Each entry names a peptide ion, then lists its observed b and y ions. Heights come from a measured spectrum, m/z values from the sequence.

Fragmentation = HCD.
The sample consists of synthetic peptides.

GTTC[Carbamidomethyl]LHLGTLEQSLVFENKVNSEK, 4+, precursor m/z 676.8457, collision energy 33
147.113	24	y1
159.076	30	b2
276.155	6	y2
352.701	3	y6++
363.187	14	y3
409.722	11	y7++
474.243	8	y8++
477.230	38	y4
547.777	51	y9++
576.299	33	y5
592.292	4	b11++
597.312	41	y10++
653.854	18	y11++
656.322	6	b12++
670.298	7	b6
697.370	36	y12++
704.394	16	y6
724.715	4	y19+++
743.384	3	b20+++
761.399	23	y13++
762.409	14	y20+++
783.382	24	b7
810.409	4	b22+++
815.753	4	y21+++
818.437	44	y7
825.920	18	y14++
840.403	7	b8
849.435	11	y22+++
879.448	7	b16++
882.462	9	y15++
932.986	5	y16++
941.451	13	b9
943.969	3	b17++
947.479	47	y8
961.497	16	y17++
1018.039	6	y18++
1054.535	6	b10
1086.568	9	y19++
1094.548	100	y9
1183.578	6	b11
1193.616	44	y10
1306.700	10	y11
1393.732	9	y12

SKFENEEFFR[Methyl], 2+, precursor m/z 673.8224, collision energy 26
189.135	7	y1
216.134	48	b2
336.203	5	y2
363.203	13	b3
483.271	8	y3
492.245	10	b4
566.259	6	y8++
606.288	2	b5
612.314	12	y4
630.306	13	y9++
735.331	2	b6
741.357	11	y5
855.400	28	y6
864.373	3	b7
984.442	39	y7
1131.510	100	y8
1158.510	3	b9

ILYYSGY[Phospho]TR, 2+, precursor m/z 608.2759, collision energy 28
175.119	6	y1
227.175	42	b2
390.239	9	b3
413.660	1	y6++
495.192	3	y7++
519.196	1	y3
576.218	16	y4
663.250	60	y5
826.313	57	y6
989.376	100	y7
1102.460	13	y8

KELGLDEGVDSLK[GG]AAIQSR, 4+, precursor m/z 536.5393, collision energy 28
175.119	6	y1
195.608	2	y3++
252.150	11	y4++
258.145	5	b2
262.151	26	y2
271.171	1	b5++
287.669	4	y5++
323.188	2	y6++
328.684	5	b6++
371.229	14	b3
390.210	100	y3
393.206	7	b7++
421.716	9	b8++
428.250	21	b4
444.257	44	y7++
471.251	5	b9++
500.263	3	b13+++
500.799	26	y8++
503.294	92	y4
523.942	1	b14+++
528.764	5	b10++
541.334	43	b5
544.315	24	y9++
572.280	6	b11++
574.331	62	y5
601.828	73	y10++
628.822	3	b12++
629.337	13	y17+++
645.368	93	y6
651.362	11	y11++
656.361	54	b6
679.873	38	y12++
744.394	10	y13++
749.891	14	b13++
785.404	34	b7
801.908	4	y14++
820.928	18	b15++
842.425	70	b8
877.470	2	b16++
887.506	19	y7
941.494	15	b9
943.503	2	y17++
1000.590	2	y8
1056.521	5	b10
1087.622	1	y9
1143.553	6	b11
1202.649	2	y10
1256.637	7	b12

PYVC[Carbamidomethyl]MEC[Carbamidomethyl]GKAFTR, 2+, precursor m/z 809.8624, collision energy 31
175.119	9	y1
261.123	100	b2
276.167	9	y2
360.192	31	b3
423.235	10	y3
494.272	20	y4
520.222	15	b4
550.255	3	y9++
622.367	5	y5
630.270	34	y10++
651.263	5	b5
679.389	18	y6
679.804	51	y11++
761.336	30	y12++
780.305	6	b6
839.419	34	y7
968.462	40	y8
1099.502	43	y9
1125.453	3	b9
1196.490	3	b10
1259.533	89	y10
1358.601	47	y11
1521.665	9	y12

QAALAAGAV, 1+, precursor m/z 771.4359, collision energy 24
200.103	7	b2
246.145	1	y3
271.140	23	b3
317.182	5	y4
384.224	40	b4
388.219	16	y5
455.261	67	b5
501.303	17	y6
526.298	77	b6
572.340	11	y7
583.320	46	b7
654.357	100	b8

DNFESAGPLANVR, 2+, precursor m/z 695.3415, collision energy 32
175.119	10	y1
230.077	85	b2
274.187	5	y2
335.206	3	y6++
363.716	2	y7++
377.146	21	b3
388.230	13	y3
459.267	13	y4
506.188	4	b4
572.352	2	y5
593.220	2	b5
669.404	48	y6
721.279	1	b7
726.426	100	y7
797.463	45	y8
884.495	88	y9
1013.537	43	y10
1160.606	9	y11

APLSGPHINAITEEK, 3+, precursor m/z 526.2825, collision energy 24
147.113	2	y1
169.097	19	b2
276.155	8	y2
282.181	6	b3
330.677	2	b7++
369.213	2	b4
387.219	2	b8++
444.240	4	b9++
459.251	2	y8++
506.246	4	y4
576.306	6	y10++
604.817	15	y11++
648.333	77	y12++
651.346	2	b13++
660.346	4	b7
690.367	2	y6
704.875	100	y13++
753.402	25	y14++
804.410	8	y7

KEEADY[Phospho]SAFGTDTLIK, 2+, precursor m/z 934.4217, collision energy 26
147.113	70	y1
258.145	45	b2
260.197	100	y2
373.281	20	y3
387.187	68	b3
458.225	45	b4
474.329	67	y4
573.251	77	b5
690.403	12	y6
747.425	92	y7
748.285	65	b13++
816.281	19	b6
965.530	17	y9
974.350	42	b8
1052.562	55	y10
1121.419	70	b9
1178.440	15	b10
1295.592	66	y11
1394.515	45	b12
1410.619	20	y12
1481.656	36	y13
1608.646	17	b14
1610.699	14	y14
1721.731	20	b15

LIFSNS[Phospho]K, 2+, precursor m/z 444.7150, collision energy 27
147.113	4	y1
227.175	35	b2
314.111	2	y2
331.631	2	y5++
374.244	1	b3
428.154	2	y3
515.186	15	y4
662.255	100	y5
775.339	13	y6